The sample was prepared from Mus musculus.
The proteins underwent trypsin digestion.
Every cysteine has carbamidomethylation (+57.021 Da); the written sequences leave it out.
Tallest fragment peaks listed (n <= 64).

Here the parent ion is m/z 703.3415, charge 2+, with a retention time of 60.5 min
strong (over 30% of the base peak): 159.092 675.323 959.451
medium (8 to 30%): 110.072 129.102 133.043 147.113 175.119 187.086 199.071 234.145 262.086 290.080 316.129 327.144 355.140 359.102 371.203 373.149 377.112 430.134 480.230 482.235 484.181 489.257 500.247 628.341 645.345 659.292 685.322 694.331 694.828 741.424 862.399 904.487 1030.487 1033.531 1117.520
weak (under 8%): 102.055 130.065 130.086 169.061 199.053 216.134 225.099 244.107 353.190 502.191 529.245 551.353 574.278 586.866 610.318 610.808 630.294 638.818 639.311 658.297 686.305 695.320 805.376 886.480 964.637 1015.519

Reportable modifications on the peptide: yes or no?
No, nothing to report.

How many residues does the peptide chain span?
It contains 11 residues.

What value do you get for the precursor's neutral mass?
The neutral mass is 1404.668 Da, from (m/z − 1.00728) × 2.

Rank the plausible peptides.
EGWEYLKEHSK
Confidence: 99%
Not ruled out: none found

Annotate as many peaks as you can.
{"147.113": "y1", "234.145": "y2", "371.203": "y3", "500.247": "y4", "628.341": "y5", "741.424": "y6", "904.487": "y7", "1033.531": "y8", "638.818": "y10^2+", "373.149": "b3", "502.191": "b4", "630.294": "b10^2+", "129.102": "y1-H2O", "130.086": "y1-NH3", "216.134": "y2-H2O", "353.190": "y3-H2O", "482.235": "y4-H2O", "886.480": "y7-H2O", "1015.519": "y8-H2O", "169.061": "b2-H2O", "355.140": "b3-H2O", "484.181": "b4-H2O", "102.055": "a1", "694.331": "precursor-H2O^2+", "694.828": "precursor-NH3^2+", "225.099": "int. HS", "244.107": "int. GW", "316.129": "int. WE", "110.072": "immonium H", "159.092": "immonium W"}

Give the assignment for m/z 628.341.
At m/z 628.341: y5, corresponding to the last 5 residues (KEHSK), charge 1+.

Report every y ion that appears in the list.
y1, y2, y3, y4, y5, y6, y7, y8 and y10.

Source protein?
MICOS complex subunit MIC13 (Micos13, Q8R404), residues 109 to 119.